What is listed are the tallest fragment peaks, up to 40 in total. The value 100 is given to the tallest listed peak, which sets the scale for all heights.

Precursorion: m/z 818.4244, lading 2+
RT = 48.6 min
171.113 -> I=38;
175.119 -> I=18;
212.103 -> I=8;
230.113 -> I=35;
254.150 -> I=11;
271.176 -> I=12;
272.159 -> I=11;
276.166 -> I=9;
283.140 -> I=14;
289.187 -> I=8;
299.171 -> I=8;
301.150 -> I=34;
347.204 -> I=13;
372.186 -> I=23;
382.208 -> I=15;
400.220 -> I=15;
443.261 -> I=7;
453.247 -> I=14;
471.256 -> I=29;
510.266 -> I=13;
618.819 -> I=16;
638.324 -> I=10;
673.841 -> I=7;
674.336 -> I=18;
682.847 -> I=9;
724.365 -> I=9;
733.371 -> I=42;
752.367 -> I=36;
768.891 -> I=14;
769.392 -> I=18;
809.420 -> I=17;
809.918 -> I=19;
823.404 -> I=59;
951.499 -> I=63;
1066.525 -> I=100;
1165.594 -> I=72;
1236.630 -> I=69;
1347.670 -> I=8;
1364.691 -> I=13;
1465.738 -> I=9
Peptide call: VATQAVDKANQYATR
Estimated probability: 99%
Modifications: none; Elemental formula: C69H114N22O24; Theoretical neutral mass: 1634.8376 Da; Precursor mass error: -2.1 ppm; Share of listed intensity explained: 98%; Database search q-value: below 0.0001; Protein match: Large ribosomal subunit protein bL20 (rplT, Q5LMG5); Taxon: Ruegeria pomeroyi; Measured neutral mass: 1634.834 Da; Order taken from the database: none
Fragment ions:
1066.525	y9
1165.594	y10
1236.630	y11
951.499	y8
823.404	y7
733.371	y13++
171.113	b2
752.367	y6
230.113	internal-TQ
301.150	internal-ATQ
471.256	b5
372.186	internal-ATQA
809.918	p-NH3++
674.336	y12-NH3++
769.392	y14++ M+1
175.119	y1
809.420	p-H2O++
618.819	y11++
400.220	b4
382.208	b4-H2O
453.247	b5-H2O
768.891	y14++
283.140	internal-ATQ-H2O
510.266	y4
347.204	y3
1364.691	y12
272.159	b3
254.150	b3-H2O
638.324	y5
1465.738	y13
276.166	y2
724.365	y13-H2O++
682.847	y12++
212.103	internal-TQ-H2O
1347.670	y12-NH3
299.171	internal-QAV
673.841	y12-H2O++
443.261	a5

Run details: The study's record names Alteromonas macleodii and Ruegeria pomeroyi DSS-3. Sample details: strain: DSS-3; material: cells; medium: acetate. Peptides were generated by digestion with trypsin. Analysis was carried out on Orbitrap Fusion.